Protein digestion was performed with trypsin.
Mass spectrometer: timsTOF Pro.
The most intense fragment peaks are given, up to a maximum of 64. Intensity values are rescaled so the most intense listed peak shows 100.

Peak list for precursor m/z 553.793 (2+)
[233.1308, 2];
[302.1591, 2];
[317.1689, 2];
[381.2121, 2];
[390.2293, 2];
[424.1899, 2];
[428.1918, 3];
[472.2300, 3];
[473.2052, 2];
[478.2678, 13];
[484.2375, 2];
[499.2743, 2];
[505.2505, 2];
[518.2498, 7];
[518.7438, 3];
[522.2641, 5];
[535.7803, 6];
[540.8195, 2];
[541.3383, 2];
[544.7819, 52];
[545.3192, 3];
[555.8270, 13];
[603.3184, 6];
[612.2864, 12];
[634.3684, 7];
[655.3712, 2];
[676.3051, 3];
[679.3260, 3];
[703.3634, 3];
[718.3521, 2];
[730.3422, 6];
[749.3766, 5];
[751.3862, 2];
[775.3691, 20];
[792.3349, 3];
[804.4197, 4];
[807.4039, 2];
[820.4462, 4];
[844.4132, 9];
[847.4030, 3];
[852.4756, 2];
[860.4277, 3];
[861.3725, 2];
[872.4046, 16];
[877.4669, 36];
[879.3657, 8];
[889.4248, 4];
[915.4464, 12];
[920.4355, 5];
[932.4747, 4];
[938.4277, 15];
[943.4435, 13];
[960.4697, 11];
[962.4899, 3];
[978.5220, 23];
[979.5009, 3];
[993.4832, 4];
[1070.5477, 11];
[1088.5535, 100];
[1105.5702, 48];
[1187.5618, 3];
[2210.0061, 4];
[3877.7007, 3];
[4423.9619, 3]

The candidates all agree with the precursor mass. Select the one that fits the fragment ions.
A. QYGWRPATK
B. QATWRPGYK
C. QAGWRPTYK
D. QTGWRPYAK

The answer is D. Matched ions (b and y): 2 for A, 2 for B, 2 for C and 9 for D.

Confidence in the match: secure, 99%
Interpreted peaks:
ion	m/z
precursor-H2O++	544.7819
y7	877.4669
y8	978.5220
b7-NH3	872.4046
y4	478.2678
b8-NH3	943.4435
b5-NH3	612.2864
b8	960.4697
y5	634.3684
a8	932.4747
y6	820.4462
b7	889.4248
b8-NH3++	472.2300
y7-NH3	860.4277
y3	381.2121
b4	473.2052